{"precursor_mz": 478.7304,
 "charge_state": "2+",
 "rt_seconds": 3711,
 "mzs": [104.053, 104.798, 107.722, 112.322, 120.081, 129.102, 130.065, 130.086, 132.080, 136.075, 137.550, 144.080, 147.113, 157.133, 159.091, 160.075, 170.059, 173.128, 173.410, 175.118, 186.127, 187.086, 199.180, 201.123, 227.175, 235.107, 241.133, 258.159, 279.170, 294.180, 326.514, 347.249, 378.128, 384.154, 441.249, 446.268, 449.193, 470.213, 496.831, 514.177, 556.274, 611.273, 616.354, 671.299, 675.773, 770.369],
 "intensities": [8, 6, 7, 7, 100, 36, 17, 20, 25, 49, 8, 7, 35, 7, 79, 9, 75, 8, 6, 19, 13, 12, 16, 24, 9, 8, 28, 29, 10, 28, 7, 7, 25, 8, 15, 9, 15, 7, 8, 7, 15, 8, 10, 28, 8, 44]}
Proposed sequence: WVDDFFK 0.99
Modified residues: none | Chemical formula: C48H61N9O12 | Calculated monoisotopic mass: 955.4440 Da | Precursor error: +2.4 ppm
Identified fragments: 120.081 immonium F | 129.102 y1-H2O | 130.086 y1-NH3 | 147.113 y1 | 159.091 immonium W | 258.159 a2 | 294.180 y2 | 378.128 int. DDF | 441.249 y3 | 470.213 prec-NH3++ | 556.274 y4 | 671.299 y5 | 770.369 y6

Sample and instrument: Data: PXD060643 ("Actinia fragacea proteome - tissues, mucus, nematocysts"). Taxonomy: Actinia fragacea. Sample conditions: material: nematocysts; extract: SDT buffer protein extract, trypsin digest. The peptides result from digestion with trypsin. Spectra from Q Exactive HF.